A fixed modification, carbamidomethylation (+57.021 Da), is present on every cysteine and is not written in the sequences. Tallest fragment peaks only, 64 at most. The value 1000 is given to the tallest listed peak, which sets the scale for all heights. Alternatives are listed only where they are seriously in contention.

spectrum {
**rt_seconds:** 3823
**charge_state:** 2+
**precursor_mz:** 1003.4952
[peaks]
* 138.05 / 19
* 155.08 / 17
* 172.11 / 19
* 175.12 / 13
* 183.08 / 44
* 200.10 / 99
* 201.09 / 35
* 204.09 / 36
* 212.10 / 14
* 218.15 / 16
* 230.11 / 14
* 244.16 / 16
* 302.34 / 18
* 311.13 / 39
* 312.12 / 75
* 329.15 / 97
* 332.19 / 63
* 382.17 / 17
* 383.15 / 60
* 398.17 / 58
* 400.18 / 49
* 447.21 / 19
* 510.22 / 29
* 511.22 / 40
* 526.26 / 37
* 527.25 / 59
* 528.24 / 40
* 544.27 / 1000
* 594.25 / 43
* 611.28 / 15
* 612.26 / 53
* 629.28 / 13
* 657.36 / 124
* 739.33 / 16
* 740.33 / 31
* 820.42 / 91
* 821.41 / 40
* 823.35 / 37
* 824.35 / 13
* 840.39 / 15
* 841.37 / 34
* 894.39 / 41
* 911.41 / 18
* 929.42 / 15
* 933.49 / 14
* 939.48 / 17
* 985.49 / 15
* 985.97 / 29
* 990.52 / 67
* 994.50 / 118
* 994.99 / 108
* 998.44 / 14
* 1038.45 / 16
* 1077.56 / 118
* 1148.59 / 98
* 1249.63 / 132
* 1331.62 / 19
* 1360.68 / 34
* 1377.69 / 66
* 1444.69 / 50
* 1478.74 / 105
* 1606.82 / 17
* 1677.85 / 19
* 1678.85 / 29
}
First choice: QAEAQTQTASGLYIPDNAK
Probability correct: 0.99
Modified residues: none; Theoretical neutral mass: 2004.9752 Da; Error: +0.3 ppm; Share of listed intensity explained: 91%; Backbone bonds with an ion: 17 of 18; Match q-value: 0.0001
Identified fragments:
- 544.27: y(5)
- 1249.63: y(12)
- 657.36: y(6)
- 994.50: p-H2O^2+
- 1077.56: y(10)
- 994.99: p-NH3^2+
- 1478.74: y(14)
- 200.10: b(2)
- 1148.59: y(11)
- 329.15: b(3)
- 820.42: y(7)
- 312.12: b(3)-NH3
- 990.52: y(9)
- 1377.69: y(13)
- 332.19: y(3)
- 383.15: b(4)-NH3
- 527.25: y(5)-NH3
- 398.17: internal PDNA
- 612.26: b(6)-NH3
- 1444.69: b(14)-H2O
- 400.18: b(4)
- 183.08: b(2)-NH3
- 511.22: b(5)-NH3
- 528.24: b(5)
- 311.13: b(3)-H2O
- 526.26: y(5)-H2O
- 201.09: internal AE
- 1360.68: y(13)-NH3
- 841.37: b(8)-NH3
- 740.33: b(7)-NH3
- 1678.85: y(16) isotope
- 510.22: b(5)-H2O
- 1677.85: y(16)
- 447.21: y(4)
- 1331.62: b(13)-H2O
- 172.11: a(2)
- 911.41: b(9)-H2O
- 939.48: y(18)^2+
- 1606.82: y(15)
- 382.17: b(4)-H2O
- 218.15: y(2)
- 739.33: b(7)-H2O
- 611.28: b(6)-H2O
- 929.42: b(9)
- 840.39: b(8)-H2O
- 212.10: internal QT-H2O
- 998.44: b(10)-H2O
- 230.11: internal QT
- 933.49: y(8)
- 629.28: b(6)

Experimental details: Digestion: trypsin.